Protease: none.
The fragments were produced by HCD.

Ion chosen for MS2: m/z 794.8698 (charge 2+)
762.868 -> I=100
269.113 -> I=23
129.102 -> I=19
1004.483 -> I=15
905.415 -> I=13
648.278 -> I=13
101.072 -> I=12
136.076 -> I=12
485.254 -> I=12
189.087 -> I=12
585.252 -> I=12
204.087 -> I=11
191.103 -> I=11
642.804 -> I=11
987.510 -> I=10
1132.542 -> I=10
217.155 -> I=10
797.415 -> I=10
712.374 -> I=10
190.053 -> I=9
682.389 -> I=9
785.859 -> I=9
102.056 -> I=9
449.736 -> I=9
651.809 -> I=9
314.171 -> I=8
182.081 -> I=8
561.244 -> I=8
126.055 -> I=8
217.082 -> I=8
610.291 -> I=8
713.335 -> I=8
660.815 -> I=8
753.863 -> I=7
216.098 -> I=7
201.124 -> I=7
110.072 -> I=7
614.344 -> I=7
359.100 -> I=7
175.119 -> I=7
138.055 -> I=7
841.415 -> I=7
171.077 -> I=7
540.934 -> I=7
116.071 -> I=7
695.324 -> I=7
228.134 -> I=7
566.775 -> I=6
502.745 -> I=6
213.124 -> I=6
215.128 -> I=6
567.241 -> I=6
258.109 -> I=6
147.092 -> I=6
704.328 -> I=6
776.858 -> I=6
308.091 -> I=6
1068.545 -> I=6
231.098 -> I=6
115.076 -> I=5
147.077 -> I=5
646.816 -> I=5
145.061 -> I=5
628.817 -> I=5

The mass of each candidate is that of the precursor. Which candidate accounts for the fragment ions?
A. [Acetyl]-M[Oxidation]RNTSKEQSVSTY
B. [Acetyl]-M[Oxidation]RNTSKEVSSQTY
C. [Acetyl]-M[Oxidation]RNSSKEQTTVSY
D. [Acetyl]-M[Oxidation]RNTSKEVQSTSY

The answer is D, [Acetyl]-M[Oxidation]RNTSKEVQSTSY.

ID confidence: 99%
Interpreted peaks: 182.08: y1+ | 269.11: y2+ | 585.25: y5+ | 190.05: b1+ | 561.24: b4+ | 648.28: b5+ | 905.42: b7+ | 1004.48: b8+ | 502.75: b8++ | 1132.54: b9+ | 566.78: b9++ | 610.29: b10++ | 660.82: b11++ | 704.33: b12++ | 567.24: y5-H2O+ | 712.37: b6-CH4SO+ | 841.42: b7-CH4SO+ | 1068.55: b9-CH4SO+ | 651.81: b11-H2O++ | 695.32: b12-H2O++ | 762.87: parent-CH4SO++ | 785.86: parent-H2O++ | 101.07: immonium Q | 102.06: immonium E | 136.08: immonium Y